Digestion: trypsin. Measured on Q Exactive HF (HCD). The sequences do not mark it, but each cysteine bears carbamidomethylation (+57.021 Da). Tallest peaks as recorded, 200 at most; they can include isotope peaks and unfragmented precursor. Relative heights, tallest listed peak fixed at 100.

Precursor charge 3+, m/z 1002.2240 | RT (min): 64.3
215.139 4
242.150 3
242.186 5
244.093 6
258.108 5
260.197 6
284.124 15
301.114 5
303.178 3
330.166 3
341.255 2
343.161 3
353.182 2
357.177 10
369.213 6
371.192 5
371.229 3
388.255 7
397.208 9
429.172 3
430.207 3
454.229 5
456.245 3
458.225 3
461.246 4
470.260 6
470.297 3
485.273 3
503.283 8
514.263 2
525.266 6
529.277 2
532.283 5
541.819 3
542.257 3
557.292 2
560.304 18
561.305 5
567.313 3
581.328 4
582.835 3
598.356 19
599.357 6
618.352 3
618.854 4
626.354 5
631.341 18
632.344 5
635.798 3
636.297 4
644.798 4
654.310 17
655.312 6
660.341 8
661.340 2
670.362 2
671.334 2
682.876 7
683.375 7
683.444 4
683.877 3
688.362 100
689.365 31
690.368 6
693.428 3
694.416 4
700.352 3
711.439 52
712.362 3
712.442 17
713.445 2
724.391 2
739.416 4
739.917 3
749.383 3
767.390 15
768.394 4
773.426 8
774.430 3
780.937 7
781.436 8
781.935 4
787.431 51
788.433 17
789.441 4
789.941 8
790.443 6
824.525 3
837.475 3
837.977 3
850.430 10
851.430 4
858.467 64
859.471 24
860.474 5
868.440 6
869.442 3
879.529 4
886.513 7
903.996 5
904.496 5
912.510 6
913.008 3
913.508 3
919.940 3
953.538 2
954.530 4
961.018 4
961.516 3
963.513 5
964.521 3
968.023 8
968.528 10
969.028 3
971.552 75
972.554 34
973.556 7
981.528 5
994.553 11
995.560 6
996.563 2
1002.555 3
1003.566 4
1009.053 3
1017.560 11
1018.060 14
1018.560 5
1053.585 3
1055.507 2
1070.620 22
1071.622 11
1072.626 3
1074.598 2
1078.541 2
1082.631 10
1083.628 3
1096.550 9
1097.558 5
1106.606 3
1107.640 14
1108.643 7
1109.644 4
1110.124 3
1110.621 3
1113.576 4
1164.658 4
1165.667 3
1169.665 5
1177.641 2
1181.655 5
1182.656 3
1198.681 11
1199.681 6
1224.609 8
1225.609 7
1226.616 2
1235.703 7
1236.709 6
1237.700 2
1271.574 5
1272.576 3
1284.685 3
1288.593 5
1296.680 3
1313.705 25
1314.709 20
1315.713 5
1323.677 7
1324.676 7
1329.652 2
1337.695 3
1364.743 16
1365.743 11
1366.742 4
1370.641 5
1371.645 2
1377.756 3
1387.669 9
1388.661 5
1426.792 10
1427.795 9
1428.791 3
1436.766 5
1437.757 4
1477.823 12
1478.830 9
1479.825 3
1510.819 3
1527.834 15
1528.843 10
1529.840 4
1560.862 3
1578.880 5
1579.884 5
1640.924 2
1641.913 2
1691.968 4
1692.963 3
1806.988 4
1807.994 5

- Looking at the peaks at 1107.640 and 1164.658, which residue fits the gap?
  They sit 57.018 apart, and that matches glycine (G) (residue mass 57.021).

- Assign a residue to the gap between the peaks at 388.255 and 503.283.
  The peaks are 115.028 apart, matching aspartate (D) with residue mass 115.027.

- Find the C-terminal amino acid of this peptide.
  Lysine, symbol K.

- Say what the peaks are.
  260.20 → y2 +IK
388.26 → y3 +Q
503.28 → y4 +D
560.30 → y5 +G
631.34 → y6 +A
688.36 → y7 +G
787.43 → y8 +V
858.47 → y9 +A
971.55 → y10 +L
1070.62 → y11 +V
1198.68 → y12 +Q
1313.71 → y13 +D
1426.79 → y14 +L
1527.83 → y15 +T
1640.92 → y16 +I
242.19 → b2 +LK
341.26 → b3 +V
470.30 → b4 +E
598.36 → b5 +Q
711.44 → b6 +I
879.53 → b8 +PA
994.55 → b9 +D
1107.64 → b10 +I
1164.66 → b11 +G
582.84 → b11++
1235.70 → b12 +A
618.35 → b12++
1364.74 → b13 +E
682.88 → b13++
1477.82 → b14 +I
739.42 → b14++
1578.88 → b15 +T
789.94 → b15++
1691.97 → b16 +L
1806.99 → b17 +D
904.00 → b17++
968.02 → b18++ +Q
1017.56 → b19++ +V
371.23 → y3-NH3
485.27 → y4-H2O
671.33 → y7-NH3
953.54 → y10-H2O
954.53 → y10-NH3
1053.59 → y11-NH3
1181.66 → y12-NH3
1296.68 → y13-NH3
1510.82 → y15-NH3
581.33 → b5-NH3
693.43 → b6-H2O
694.42 → b6-NH3
1560.86 → b15-H2O
780.94 → b15-H2O++
837.48 → b16-H2O++
1009.05 → b19-NH3++
683.44 → a6
215.14 → int. IT
242.15 → int. QI
244.09 → int. DQ
258.11 → int. EQ
284.12 → int. PAD
301.11 → int. GDQ
330.17 → int. TLD
343.16 → int. DQV
353.18 → int. EQI-H2O
357.18 → int. VEQ
371.19 → int. EQI
397.21 → int. IPAD
454.23 → int. PADIG
456.25 → int. LDQV
458.23 → int. TLDQ
470.26 → int. VEQI
525.27 → int. PADIGA
561.31 → y5 M+1
599.36 → b5 M+1
618.85 → b12++ M+1
632.34 → y6 M+1
683.38 → b13++ M+1
683.88 → b13++ M+2
689.37 → y7 M+1
690.37 → y7 M+2
712.44 → b6 M+1
713.45 → b6 M+2
739.92 → b14++ M+1
781.44 → b15-H2O++ M+1
781.94 → b15-H2O++ M+2
788.43 → y8 M+1
789.44 → y8 M+2
790.44 → b15++ M+1
837.98 → b16-H2O++ M+1
859.47 → y9 M+1
860.47 → y9 M+2
904.50 → b17++ M+1
968.53 → b18++ M+1
969.03 → b18++ M+2
972.55 → y10 M+1
973.56 → y10 M+2
995.56 → b9 M+1
996.56 → b9 M+2
1018.06 → b19++ M+1
1018.56 → b19++ M+2
1071.62 → y11 M+1
1072.63 → y11 M+2
1108.64 → b10 M+1
1109.64 → b10 M+2
1165.67 → b11 M+1
1182.66 → y12-NH3 M+1
1199.68 → y12 M+1
1236.71 → b12 M+1
1314.71 → y13 M+1
1315.71 → y13 M+2
1365.74 → b13 M+1
1366.74 → b13 M+2
1427.80 → y14 M+1
1428.79 → y14 M+2
1478.83 → b14 M+1
1479.83 → b14 M+2
1528.84 → y15 M+1
1529.84 → y15 M+2
1579.88 → b15 M+1
1692.96 → b16 M+1
1807.99 → b17 M+1

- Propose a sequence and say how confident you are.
  LKVEQIPADIGAEITLDQVLAVGAGDQIK (confidence 99%)

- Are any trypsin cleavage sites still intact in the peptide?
  n = 1; after K2.

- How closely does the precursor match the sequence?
  Referenced to the computed m/z of 1002.2237, the error is +0.3 ppm.

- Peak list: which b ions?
  b2, b3, b4, b5, b6, b8, b9, b10, b11, b12, b13, b14, b15, b16, b17, b18 and b19.

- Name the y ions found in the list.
  y2, y3, y4, y5, y6, y7, y8, y9, y10, y11, y12, y13, y14, y15 and y16.